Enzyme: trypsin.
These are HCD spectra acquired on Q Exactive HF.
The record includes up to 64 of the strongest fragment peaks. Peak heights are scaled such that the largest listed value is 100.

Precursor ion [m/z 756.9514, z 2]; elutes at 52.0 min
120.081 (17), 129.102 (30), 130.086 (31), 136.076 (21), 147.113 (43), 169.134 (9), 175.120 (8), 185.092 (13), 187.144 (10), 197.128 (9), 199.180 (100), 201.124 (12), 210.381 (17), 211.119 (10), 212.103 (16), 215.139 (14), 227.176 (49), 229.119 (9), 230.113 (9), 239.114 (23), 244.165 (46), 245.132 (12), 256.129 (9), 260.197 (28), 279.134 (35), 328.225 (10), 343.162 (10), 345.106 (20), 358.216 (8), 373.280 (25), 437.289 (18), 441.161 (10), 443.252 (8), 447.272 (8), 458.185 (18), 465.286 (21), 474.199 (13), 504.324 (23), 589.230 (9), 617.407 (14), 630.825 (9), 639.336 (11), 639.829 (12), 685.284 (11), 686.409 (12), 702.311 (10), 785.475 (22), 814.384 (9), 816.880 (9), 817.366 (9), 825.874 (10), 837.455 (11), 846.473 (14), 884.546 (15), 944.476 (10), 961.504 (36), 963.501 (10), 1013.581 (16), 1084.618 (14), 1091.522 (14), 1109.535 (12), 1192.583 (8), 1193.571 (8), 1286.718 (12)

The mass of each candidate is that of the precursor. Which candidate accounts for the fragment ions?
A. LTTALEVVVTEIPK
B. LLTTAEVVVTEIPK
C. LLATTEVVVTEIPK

Option B, LLTTAEVVVTEIPK. Tally of matched b and y ions: 7 for A, 10 for B and 8 for C.

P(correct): 99%
Peaks accounted for: 129.102 y1-H2O+, 130.086 y1-NH3+, 147.113 y1+, 199.180 a2+, 227.176 b2+, 244.165 y2+, 328.225 b3+, 443.252 internal-VTEI, 686.409 y6+, 785.475 y7+, 884.546 y8+, 1013.581 y9+, 1084.618 y10+, 1286.718 y12+